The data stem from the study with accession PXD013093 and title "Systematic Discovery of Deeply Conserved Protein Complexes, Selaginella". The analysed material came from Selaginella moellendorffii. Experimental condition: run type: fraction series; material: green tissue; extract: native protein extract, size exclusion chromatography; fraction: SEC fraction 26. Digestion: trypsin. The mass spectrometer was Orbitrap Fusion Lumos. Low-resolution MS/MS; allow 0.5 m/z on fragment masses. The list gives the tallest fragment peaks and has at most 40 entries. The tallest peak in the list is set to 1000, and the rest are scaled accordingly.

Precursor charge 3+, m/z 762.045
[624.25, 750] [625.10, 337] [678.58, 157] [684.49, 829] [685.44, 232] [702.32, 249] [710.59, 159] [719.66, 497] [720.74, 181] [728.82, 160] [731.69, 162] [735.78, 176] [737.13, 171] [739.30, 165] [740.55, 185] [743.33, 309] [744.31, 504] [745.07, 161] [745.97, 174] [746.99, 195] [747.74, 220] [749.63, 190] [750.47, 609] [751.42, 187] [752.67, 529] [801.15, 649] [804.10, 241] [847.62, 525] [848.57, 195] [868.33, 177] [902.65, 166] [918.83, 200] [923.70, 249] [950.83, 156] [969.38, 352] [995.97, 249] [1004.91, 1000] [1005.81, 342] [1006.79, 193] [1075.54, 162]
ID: YLATTKPGVSSNW[Dioxidation]YPSDPLR - 0.35
Neutral mass: 2283.113 Da
Fragment annotation:
- 1004.91: y18^2
- 684.49: y6
- 801.15: b14^2
- 847.62: y7
- 719.66: b13^2
- 969.38: y17^2
- 804.10: y14^2
- 685.44: y6+i
- 918.83: y16^2
- 848.57: y7+i
- 678.58: b6
- 950.83: b17^2